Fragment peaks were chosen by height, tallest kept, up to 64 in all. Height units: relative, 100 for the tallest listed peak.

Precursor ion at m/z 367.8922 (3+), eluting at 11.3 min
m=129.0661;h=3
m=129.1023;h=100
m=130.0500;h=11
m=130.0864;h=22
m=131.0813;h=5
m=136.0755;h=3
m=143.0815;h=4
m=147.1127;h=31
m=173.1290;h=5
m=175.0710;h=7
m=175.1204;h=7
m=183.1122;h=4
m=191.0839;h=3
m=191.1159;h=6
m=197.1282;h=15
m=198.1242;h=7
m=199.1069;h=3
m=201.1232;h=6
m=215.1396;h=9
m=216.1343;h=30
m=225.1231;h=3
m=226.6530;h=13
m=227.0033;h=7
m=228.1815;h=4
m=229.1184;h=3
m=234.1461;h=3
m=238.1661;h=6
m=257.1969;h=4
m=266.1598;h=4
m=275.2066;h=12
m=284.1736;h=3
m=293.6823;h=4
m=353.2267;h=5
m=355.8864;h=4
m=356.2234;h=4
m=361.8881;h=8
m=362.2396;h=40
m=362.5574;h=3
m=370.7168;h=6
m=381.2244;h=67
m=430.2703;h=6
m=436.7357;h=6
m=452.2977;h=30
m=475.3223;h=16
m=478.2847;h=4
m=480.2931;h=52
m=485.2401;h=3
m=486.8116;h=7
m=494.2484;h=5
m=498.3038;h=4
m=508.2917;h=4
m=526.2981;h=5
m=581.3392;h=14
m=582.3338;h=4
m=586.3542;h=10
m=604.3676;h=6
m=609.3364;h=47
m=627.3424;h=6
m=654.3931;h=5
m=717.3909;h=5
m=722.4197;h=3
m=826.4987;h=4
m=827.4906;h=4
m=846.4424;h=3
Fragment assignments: 129.1023 [y1-H2O+], 130.0864 [y1-NH3+], 147.1127 [y1+], 173.1290 [internal LS-CO], 183.1122 [internal LS-H2O], 191.1159 [b3-H2O++], 198.1242 [internal SK-H2O], 201.1232 [internal LS], 215.1396 [a2+], 216.1343 [internal SK], 225.1231 [b2-H2O+], 229.1184 [internal VE], 238.1661 [y4++], 257.1969 [y2-H2O+], 275.2066 [y2+], 293.6823 [y5-H2O++], 361.8881 [precursor-H2O+++], 362.2396 [y3+], 370.7168 [b6++], 381.2244 [b3-H2O+], 430.2703 [y7++], 475.3223 [y4+], 478.2847 [b8++], 480.2931 [b4-H2O+], 486.8116 [y8++], 498.3038 [b4+], 586.3542 [y5-H2O+], 604.3676 [y5+], 609.3364 [b5-H2O+], 627.3424 [b5+], 722.4197 [b6-H2O+]
Peptide candidates: {"ELRVELSKK": "99%"}
Formula: C48H88N14O15; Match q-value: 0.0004; Protein: Cell division cycle protein 23 homolog (CDC23, Q9UJX2); Protein positions: 153-161; Organism: Homo sapiens

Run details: Species of origin: Homo sapiens. The sample was digested using trypsin. Mass spectrometer: Orbitrap Exploris 480. Fragmentation method: HCD.